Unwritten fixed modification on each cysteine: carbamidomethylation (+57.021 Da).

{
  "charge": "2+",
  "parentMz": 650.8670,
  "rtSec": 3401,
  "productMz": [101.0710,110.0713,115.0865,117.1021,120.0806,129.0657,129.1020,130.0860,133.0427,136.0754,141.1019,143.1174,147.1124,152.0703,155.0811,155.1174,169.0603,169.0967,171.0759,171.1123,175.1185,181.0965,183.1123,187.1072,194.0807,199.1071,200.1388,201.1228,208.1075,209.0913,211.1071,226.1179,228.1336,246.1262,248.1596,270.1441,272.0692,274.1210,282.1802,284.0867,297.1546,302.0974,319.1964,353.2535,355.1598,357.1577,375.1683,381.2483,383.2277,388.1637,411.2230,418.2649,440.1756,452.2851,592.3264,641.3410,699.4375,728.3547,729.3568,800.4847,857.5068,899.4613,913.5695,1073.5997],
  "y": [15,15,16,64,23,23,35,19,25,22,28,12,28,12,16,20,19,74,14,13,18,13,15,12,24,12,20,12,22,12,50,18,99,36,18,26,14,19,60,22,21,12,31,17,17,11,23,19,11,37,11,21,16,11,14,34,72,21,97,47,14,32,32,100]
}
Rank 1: VQCLTPALVATK (0.99)
Chemical formula: C57H101N15O17S; Mass error: -2.0 ppm; Matched intensity: 47%; Bond coverage: 8 of 11; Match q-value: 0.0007; Observed mass: 1299.719 Da
Fragment annotation:
mz,ion
147.1124,y1+
248.1596,y2+
319.1964,y3+
418.2649,y4+
699.4375,y7+
800.4847,y8+
913.5695,y9+
1073.5997,y10+
228.1336,b2+
388.1637,b3+
129.1020,y1-H2O+
130.0860,y1-NH3+
592.3264,y11-H2O++
211.1071,b2-NH3+
200.1388,a2+
270.1441,internal TPA
282.1802,internal PAL
357.1577,internal CLT-H2O
375.1683,internal CLT
381.2483,internal PALV
383.2277,internal LTPA
452.2851,internal PALVA
101.0710,Imm-Q
133.0427,Imm-C(cam)

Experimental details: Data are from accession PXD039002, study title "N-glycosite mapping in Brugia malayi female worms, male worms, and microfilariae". The sample was sourced from Brugia malayi. Proteins were subjected to digestion with trypsin. Recorded with HCD fragmentation (instrument: Q Exactive).